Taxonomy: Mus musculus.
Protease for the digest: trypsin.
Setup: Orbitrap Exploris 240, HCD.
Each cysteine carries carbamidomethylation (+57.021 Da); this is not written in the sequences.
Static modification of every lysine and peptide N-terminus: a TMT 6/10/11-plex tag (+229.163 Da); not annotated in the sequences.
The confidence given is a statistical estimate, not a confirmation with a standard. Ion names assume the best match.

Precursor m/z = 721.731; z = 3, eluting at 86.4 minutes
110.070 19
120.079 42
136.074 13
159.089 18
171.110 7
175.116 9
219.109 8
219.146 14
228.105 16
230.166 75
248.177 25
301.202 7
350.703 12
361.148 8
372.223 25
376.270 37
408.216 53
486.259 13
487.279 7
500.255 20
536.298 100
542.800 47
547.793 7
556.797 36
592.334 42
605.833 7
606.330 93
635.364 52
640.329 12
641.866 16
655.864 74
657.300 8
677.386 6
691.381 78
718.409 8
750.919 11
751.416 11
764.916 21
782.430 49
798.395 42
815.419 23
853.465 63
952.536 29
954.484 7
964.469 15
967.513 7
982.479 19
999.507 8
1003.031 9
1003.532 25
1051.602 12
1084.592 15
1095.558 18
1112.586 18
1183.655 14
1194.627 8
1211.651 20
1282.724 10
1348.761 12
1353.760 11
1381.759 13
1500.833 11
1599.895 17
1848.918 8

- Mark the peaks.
  376.270 [y1 +K], 536.298 [y2 +C], 635.364 [y3 +V], 782.430 [y4 +F], 853.465 [y5 +A], 952.536 [y6 +V], 1051.602 [y7 +V], 1348.761 [y10 +PSL], 301.202 [b1 +A], 487.279 [b2 +W], 350.703 [b4++ +GR], 815.419 [b5 +D], 408.216 [b5++], 999.507 [b7 +PS], 500.255 [b7++], 1112.586 [b8 +L], 556.797 [b8++], 1211.651 [b9 +V], 606.330 [b9++], 655.864 [b10++ +V], 1381.759 [b11 +A], 691.381 [b11++], 764.916 [b12++ +F], 798.395 [b5-NH3], 982.479 [b7-NH3], 1095.558 [b8-NH3], 547.793 [b8-H2O++], 1194.627 [b9-NH3], 1084.592 [a8], 1183.655 [a9], 1353.760 [a11], 171.110 [internal VA], 219.109 [internal AF], 120.079 [imm. F], 159.089 [imm. W], 230.166 [tag ion]

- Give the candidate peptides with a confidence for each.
  AWGRDPSLVVAFVCK
ID confidence: very high

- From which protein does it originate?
  Zinc phosphodiesterase ELAC protein 2 (Elac2, Q80Y81), residues 228 to 242.

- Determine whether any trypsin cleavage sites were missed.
  1 (after R4).

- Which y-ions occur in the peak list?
  y1, y2, y3, y4, y5, y6, y7 and y10.